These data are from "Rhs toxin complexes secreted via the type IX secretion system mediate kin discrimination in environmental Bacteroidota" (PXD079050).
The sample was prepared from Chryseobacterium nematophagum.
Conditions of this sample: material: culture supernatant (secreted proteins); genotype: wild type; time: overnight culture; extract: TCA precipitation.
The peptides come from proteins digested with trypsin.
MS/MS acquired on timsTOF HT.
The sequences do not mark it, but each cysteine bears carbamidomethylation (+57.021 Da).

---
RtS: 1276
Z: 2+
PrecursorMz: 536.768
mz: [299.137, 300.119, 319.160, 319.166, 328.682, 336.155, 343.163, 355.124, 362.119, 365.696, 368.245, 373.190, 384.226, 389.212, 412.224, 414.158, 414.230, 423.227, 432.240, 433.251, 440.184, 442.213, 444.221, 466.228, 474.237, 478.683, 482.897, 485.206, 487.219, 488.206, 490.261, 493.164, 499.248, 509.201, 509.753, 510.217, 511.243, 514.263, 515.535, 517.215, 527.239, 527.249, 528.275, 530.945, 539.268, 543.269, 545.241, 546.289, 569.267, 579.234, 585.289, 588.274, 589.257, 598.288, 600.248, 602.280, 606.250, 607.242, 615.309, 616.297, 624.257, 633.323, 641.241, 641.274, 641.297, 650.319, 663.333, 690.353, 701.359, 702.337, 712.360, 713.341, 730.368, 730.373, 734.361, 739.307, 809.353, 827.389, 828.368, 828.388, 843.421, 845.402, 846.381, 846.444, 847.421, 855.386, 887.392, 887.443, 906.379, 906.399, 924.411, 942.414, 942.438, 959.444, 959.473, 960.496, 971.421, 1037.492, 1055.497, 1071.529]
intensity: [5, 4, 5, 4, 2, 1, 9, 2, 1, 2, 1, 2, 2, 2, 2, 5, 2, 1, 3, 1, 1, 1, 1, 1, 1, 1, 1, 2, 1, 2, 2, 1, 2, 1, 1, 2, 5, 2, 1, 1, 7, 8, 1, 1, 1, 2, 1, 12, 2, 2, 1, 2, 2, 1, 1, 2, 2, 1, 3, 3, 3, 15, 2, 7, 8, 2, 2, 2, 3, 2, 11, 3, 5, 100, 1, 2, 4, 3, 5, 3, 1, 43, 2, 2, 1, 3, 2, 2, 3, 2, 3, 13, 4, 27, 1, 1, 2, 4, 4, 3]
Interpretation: INDPSNLN[Deamidated]GK (confidence 95%)
Modifications: deamidation on N8
Formula: C44H73N13O18
Calculated monoisotopic mass: 1071.5197 Da
Cleavages seen: 7 of 9
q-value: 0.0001
Neutral mass: 1071.521 Da
Order not shown by the fragments: N8-K10
What each peak is: 299.137 PSN internal, 300.119 DPS internal, 319.160 y3, 343.163 b3, 365.696 y7++, 432.240 y4, 499.248 a5, 510.217 b5-NH3, 527.249 b5, 546.289 y5, 615.309 y6-H2O, 616.297 y6-NH3, 624.257 b6-NH3, 633.323 y6, 641.297 b6, 712.360 y7-H2O, 713.341 y7-NH3, 730.373 y7, 827.389 y8-H2O, 828.368 y8-NH3, 828.388 y8-H2O isotope, 845.402 y8, 942.414 y9-NH3, 959.444 y9